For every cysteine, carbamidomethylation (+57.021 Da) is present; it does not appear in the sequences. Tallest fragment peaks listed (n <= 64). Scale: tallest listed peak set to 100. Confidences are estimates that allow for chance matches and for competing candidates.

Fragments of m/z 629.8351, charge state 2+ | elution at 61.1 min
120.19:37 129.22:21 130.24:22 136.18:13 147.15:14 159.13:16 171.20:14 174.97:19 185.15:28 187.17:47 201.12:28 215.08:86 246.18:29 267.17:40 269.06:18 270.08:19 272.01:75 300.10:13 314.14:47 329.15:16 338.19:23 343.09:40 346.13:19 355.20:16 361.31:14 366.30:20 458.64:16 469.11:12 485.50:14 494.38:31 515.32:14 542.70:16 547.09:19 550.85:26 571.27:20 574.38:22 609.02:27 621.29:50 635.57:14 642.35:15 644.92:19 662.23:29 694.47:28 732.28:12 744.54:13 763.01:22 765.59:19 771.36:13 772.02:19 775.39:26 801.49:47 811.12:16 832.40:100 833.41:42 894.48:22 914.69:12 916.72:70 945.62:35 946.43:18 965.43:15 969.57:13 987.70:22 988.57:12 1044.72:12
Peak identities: y1 +K (147.15) | y3 +KA (346.13) | y5 +LD (574.38) | y7 +LG (744.54) | y8 +G (801.49) | y9 +D (916.72) | y10 +A (987.70) | y10++ (494.38) | y11++ +I (550.85) | b1 +(carb)-D (159.13) | b2 +I (272.01) | b3 +A (343.09) | b5 +DG (515.32) | y2-NH3 (201.12) | y3-NH3 (329.15) | y10-H2O (969.57) | y10 13C (988.57)
Peptide call: (carb)-DIADGLGLDKAK (high, 85%)
Modifications: carbamylation on the N-terminus; Calculated mass: 1257.6565 Da; Precursor error: -0.7 ppm; Matched intensity: 29%; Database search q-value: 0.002; Observed mass: 1257.656 Da; Order taken from the database: L6-G7, L8-D9, K10-A11

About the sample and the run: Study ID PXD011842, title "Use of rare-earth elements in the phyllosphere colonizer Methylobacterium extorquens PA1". The sample originates from Methylorubrum extorquens PA1. Conditions of this sample: strain: PA1; material: bacterial cells. Digestion was done with trypsin. Measured on Orbitrap Fusion (HCD). Fragment masses are of low resolution, good to about 0.5 m/z.